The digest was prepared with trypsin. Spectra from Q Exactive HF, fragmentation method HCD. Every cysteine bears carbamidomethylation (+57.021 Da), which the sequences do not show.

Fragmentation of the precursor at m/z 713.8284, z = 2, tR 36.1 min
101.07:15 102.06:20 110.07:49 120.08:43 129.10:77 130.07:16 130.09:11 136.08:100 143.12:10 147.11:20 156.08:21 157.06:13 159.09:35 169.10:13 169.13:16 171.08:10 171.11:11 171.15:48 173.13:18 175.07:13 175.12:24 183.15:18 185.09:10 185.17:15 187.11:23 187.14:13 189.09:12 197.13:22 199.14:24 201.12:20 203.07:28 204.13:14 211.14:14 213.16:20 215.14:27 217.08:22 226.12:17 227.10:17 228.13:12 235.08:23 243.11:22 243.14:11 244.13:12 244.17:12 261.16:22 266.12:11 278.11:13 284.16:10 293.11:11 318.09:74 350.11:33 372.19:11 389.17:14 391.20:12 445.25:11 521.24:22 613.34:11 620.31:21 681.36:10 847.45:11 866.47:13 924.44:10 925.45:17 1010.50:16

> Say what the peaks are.
ion	m/z
Imm-E	102.06
y1-H2O	129.10
y1-NH3	130.09
Imm-Y	136.08
y1	147.11
a2	175.07
b2	203.07
y2-NH3	244.13
y2	261.16
b3	318.09
y3-H2O	372.19
YNI internal	391.20
y4	521.24
y5	620.31
y8	1010.50

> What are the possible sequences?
{"SDDVYNIVMENK": "very strong"}

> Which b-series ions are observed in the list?
b2 and b3.

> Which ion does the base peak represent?
Peak at m/z 136.08, assigned Imm-Y: the immonium ion of tyrosine.